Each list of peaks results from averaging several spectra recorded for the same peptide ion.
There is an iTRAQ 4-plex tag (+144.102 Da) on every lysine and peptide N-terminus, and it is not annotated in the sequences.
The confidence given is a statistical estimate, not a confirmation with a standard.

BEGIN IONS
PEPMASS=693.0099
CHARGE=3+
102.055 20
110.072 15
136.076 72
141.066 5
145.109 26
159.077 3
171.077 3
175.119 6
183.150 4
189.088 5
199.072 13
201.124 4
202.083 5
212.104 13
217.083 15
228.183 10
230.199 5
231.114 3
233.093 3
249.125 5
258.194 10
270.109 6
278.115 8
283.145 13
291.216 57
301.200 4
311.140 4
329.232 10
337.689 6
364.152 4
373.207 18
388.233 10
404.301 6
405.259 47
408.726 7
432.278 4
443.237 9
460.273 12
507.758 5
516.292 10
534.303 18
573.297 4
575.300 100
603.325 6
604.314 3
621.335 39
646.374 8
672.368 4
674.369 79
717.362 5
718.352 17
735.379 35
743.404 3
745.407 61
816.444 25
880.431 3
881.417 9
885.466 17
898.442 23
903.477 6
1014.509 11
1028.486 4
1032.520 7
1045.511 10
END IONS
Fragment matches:
m/z 291.216: y1 +K
m/z 405.259: y2 +N
m/z 534.303: y3 +E
m/z 621.335: y4 +S
m/z 735.379: y5 +N
m/z 898.442: y6 +Y
m/z 1045.511: y7 +F
m/z 258.194: b1 +I
m/z 329.232: b2 +A
m/z 460.273: b3 +M
m/z 575.300: b4 +D
m/z 674.369: b5 +V
m/z 745.407: b6 +A
m/z 816.444: b7 +A
m/z 903.477: b8 +S
m/z 1032.520: b9 +E
m/z 388.233: y2-NH3
m/z 516.292: y3-H2O
m/z 603.325: y4-H2O
m/z 604.314: y4-NH3
m/z 717.362: y5-H2O
m/z 718.352: y5-NH3
m/z 880.431: y6-H2O
m/z 881.417: y6-NH3
m/z 1028.486: y7-NH3
m/z 885.466: b8-H2O
m/z 1014.509: b9-H2O
m/z 230.199: a1
m/z 432.278: a3
m/z 646.374: a5
m/z 141.066: internal AS-H2O
m/z 159.077: internal AS
m/z 189.088: internal SE-CO
m/z 199.072: internal SE-H2O
m/z 202.083: internal NS
m/z 217.083: internal SE
m/z 278.115: internal YN
m/z 283.145: internal FY-CO
m/z 311.140: internal FY
m/z 364.152: internal SEF
m/z 102.055: E immonium
m/z 136.076: Y immonium
m/z 145.109: tag ion
What it could be:
* IAMDVAASEFYNSENK, probability 99%
Chemical formula: C85[13C]6H141N21[15N]2O30S
Calculated monoisotopic mass: 2076.0077 Da
Bond coverage: 15 of 15
From protein: Enolase (ENO, Q8IJN7)
Order not shown by the fragments: none

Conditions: Source species: Plasmodium falciparum. Fragmentation | HCD.